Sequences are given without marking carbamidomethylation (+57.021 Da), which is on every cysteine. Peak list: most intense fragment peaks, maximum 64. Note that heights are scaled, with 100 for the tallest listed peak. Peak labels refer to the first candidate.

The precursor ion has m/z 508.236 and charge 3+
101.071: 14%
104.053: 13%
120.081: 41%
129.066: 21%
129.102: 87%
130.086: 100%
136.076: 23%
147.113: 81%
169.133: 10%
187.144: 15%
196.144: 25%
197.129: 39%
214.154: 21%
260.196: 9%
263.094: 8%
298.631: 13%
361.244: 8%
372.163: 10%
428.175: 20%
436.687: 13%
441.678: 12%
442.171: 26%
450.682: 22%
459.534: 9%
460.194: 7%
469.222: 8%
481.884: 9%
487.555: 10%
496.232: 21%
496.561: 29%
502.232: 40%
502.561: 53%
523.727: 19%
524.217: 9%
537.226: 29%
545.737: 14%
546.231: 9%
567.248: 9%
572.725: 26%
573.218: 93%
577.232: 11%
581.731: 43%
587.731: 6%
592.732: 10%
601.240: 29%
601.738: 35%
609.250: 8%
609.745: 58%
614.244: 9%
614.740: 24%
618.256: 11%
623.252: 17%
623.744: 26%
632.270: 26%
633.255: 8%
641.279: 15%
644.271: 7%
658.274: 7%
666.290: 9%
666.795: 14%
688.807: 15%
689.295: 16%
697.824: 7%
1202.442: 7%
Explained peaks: y1 147.113 | y2 260.196 | y3 361.244 | y10++ 641.279 | y11++ 697.824 | y1-H2O 129.102 | y1-NH3 130.086 | y7-H2O++ 460.194 | y9-NH3++ 567.248 | y10-H2O++ 632.270 | b4-H2O 469.222 | a1 101.071 | a2 214.154 | precursor-H2O+++ 502.232 | precursor-NH3+++ 502.561 | imm M 104.053 | imm F 120.081
Sequence: QIMNVFEFDTIK plus a calcium ion in place of two protons (+37.947 Da), site not determined
Est. probability: 0.40
Alternatives: -
Precursor neutral mass: 1521.686 Da

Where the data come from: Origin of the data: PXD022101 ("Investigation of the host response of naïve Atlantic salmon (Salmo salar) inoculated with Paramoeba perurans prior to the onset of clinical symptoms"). The specimen is from Salmo salar. Proteolysis: trypsin. Run on Q Exactive, fragmented with HCD.